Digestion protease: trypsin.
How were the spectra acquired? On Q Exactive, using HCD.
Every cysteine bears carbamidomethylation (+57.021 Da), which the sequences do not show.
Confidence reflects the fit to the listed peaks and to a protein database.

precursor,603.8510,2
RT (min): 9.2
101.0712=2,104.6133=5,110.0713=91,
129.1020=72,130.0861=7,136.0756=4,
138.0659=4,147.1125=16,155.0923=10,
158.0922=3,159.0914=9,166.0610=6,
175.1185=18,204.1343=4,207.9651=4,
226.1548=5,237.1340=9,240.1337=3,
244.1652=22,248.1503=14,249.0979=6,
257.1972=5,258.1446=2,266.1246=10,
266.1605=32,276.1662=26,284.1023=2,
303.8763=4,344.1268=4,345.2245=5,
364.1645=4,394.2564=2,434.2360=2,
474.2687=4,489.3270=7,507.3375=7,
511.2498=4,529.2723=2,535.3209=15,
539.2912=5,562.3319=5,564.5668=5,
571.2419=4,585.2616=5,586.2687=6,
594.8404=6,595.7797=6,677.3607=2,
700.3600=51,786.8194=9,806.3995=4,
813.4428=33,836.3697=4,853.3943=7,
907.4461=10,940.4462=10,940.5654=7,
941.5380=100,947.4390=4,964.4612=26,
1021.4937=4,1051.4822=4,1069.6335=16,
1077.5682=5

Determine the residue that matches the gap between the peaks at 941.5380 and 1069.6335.
Spacing 128.0955 -> lysine (K), residue mass 128.0950.

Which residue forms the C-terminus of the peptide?
That is arginine (R).

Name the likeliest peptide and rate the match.
1. HKKLPEELGR: almost certain

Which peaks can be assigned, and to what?
y(8) (941.5380), H immonium (110.0713), y(6) (700.3600), y(7) (813.4428), b(2) (266.1605), y(1) (175.1185), y(9) (1069.6335), y(9)++ (535.3209), b(2)-H2O (248.1503), b(4)-H2O (489.3270), b(4) (507.3375), parent-H2O++ (594.8404), y(3) (345.2245), KK internal (257.1972), y(4) (474.2687), y(1)-NH3 (158.0922), b(3) (394.2564)